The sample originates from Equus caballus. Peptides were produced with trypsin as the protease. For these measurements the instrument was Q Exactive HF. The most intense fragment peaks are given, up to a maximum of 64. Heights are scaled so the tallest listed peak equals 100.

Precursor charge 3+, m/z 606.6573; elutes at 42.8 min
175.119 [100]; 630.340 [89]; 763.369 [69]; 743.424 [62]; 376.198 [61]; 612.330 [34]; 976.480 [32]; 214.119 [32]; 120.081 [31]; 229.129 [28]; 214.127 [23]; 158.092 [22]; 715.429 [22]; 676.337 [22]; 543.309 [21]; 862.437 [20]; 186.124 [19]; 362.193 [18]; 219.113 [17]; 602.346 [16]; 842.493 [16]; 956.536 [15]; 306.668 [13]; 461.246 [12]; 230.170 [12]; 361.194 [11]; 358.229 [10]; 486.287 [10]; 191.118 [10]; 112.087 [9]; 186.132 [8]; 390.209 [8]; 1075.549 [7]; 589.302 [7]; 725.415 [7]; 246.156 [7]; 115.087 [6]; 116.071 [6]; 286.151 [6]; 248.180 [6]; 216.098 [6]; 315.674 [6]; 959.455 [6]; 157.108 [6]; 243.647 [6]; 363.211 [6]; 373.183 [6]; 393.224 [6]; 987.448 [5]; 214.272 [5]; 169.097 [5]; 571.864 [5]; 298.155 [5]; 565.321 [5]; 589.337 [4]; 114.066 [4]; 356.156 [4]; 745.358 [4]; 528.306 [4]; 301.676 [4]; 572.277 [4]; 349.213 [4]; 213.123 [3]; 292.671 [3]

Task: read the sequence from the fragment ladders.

The precursor m/z of 606.6573 at charge 3+ translates to a neutral mass of 1816.950 Da.

y ions, from the C-terminus, starting at water plus a proton (19.018):
y1 175.119: +156.101 = R
y3 390.209: +215.090 = tentatively N + T, or Q + S, order unknown
y4 461.246: +71.037 = A
y5 589.302: +128.056 = Q
y6 676.337: +87.035 = S
y7 763.369: +87.032 = S
y8 862.437: +99.068 = V
y9 976.480: +114.043 = N
y10 1075.549: +99.069 = V
Intact peptide (MH+) less the final y ion: 742.41 = a gap of unknown composition

b series (read from the N-terminus; start 1.007, a proton):
b ion 358.229: +357.222 = tentatively Q, or A + G, after taking off the terminal +229.16, order unknown
b ion 486.287: +128.058 = Q
b ion 543.309: +57.022 = G
b ion 630.340: +87.031 = S
b ion 743.424: +113.084 = L/I
b ion 842.493: +99.069 = V
b ion 956.536: +114.043 = N

The steps fix (357.222 Da)QGSLVNVSSQA(215.090 Da)R, where a mass stands for residues that they leave open. L is written for L/I.

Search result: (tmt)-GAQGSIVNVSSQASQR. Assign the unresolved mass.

(tmt)-GA weighs 357.222, for the gap of 357.222.
SQ weighs 215.091, for the gap of 215.090.
Total: 1816.959 Da calculated, 1816.950 Da from the precursor.

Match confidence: 99%
Peak assignments:
175.119	y(1)
630.340	b(5)
763.369	y(7)
743.424	b(6)
612.330	b(5)-H2O
976.480	y(9)
214.119	int. VN
158.092	y(1)-NH3
715.429	a(6)
676.337	y(6)
543.309	b(4)
862.437	y(8)
186.124	int. VN-CO
602.346	a(5)
842.493	b(7)
956.536	b(8)
461.246	y(4)
230.170	cleaved tag
358.229	b(2)
486.287	b(3)
112.087	imm(R-NH3)
390.209	y(3)
1075.549	y(10)
589.302	y(5)
725.415	b(6)-H2O
286.151	y(2)-NH3
216.098	int. SQ
959.455	y(9)-NH3
157.108	y(1)-H2O
373.183	y(3)-NH3
745.358	y(7)-H2O
572.277	y(5)-NH3